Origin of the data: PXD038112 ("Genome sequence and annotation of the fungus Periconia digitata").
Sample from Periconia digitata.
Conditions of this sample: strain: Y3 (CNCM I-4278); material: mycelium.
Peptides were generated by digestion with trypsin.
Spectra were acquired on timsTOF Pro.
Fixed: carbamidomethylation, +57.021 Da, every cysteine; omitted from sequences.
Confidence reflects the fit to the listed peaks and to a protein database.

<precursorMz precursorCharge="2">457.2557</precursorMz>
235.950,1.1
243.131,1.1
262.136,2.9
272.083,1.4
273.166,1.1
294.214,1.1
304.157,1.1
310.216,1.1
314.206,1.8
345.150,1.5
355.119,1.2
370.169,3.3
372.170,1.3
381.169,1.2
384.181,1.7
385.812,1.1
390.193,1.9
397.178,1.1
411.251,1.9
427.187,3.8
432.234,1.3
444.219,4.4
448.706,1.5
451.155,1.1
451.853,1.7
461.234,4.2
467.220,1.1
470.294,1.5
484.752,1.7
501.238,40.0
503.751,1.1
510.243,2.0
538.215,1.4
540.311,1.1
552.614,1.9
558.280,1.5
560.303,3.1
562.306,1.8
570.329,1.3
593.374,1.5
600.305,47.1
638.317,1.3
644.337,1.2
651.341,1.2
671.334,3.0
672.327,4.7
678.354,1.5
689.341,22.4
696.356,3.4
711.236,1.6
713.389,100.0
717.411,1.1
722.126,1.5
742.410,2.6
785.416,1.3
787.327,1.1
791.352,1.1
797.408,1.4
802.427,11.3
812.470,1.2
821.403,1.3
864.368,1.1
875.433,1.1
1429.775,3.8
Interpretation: TVLVGGPDR (0.99)
Formula: C39H68N12O13
Theoretical neutral mass: 912.5029 Da
Error: -6.6 ppm
Explained intensity: 63%
Protein match: Cytochrome P450 (PDIGIT_LOCUS1689, A0A9W4XED7)
Organism: Periconia digitata
Annotated peaks: 314.206 [b3], 370.169 [y3-17], 427.187 [y4-17], 444.219 [y4], 470.294 [b5], 501.238 [y5], 600.305 [y6], 696.356 [y7-17], 713.389 [y7]